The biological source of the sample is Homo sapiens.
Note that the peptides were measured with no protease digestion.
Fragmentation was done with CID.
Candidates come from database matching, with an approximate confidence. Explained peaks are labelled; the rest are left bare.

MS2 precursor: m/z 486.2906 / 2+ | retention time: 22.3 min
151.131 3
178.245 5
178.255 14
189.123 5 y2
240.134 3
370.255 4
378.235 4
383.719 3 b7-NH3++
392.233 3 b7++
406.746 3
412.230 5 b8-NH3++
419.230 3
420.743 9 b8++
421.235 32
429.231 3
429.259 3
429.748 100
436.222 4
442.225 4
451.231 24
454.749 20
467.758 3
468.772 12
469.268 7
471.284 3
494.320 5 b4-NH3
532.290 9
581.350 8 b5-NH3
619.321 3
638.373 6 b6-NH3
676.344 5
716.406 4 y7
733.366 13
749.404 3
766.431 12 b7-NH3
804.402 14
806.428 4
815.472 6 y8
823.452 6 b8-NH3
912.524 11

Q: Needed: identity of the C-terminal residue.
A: Leucine or isoleucine, i.e. L/I.

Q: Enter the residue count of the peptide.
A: The peptide is 9 residues long.

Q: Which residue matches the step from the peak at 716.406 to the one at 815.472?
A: A difference of 99.066 is observed; it matches valine (V), residue mass 99.068.

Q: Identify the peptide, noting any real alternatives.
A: RVRVSGQGL
How sure: 0.99
Not ruled out: -

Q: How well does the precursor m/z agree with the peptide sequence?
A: A theoretical m/z of 486.2909 puts the error at -0.6 ppm.

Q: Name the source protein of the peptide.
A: Filamin-A (FLNA, P21333), residues 2049 to 2057.

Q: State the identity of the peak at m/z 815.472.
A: m/z 815.472 is labelled y8, which refers to the last 8 residues (VRVSGQGL), charge 1+.

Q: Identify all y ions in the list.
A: y2, y7 and y8.